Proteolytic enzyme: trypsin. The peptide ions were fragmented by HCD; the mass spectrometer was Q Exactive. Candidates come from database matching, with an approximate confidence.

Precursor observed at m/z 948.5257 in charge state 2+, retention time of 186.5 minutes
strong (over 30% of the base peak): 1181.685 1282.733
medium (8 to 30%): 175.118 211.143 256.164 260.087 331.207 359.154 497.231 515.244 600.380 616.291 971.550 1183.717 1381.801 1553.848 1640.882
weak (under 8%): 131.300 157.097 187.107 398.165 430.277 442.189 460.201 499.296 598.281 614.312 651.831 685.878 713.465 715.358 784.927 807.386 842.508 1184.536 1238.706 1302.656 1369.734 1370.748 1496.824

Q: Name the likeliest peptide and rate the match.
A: GVVSGDVTPIEEIGLVGVR - 99%

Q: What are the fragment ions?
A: 157.097 [b2+] | 175.118 [y1+] | 187.107 [VS internal] | 211.143 [PI internal] | 256.164 [b3+] | 260.087 [SGD internal] | 331.207 [y3+] | 359.154 [VSGD internal] | 430.277 [y4+] | 497.231 [b6-H2O+] | 515.244 [b6+] | 600.380 [y6+] | 614.312 [b7+] | 713.465 [y7+] | 715.358 [b8+] | 842.508 [y8+] | 971.550 [y9+] | 1181.685 [y11+] | 1282.733 [y12+] | 1381.801 [y13+] | 1496.824 [y14+] | 1553.848 [y15+] | 1640.882 [y16+]

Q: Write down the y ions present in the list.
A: y1, y3, y4, y6, y7, y8, y9, y11, y12, y13, y14, y15 and y16.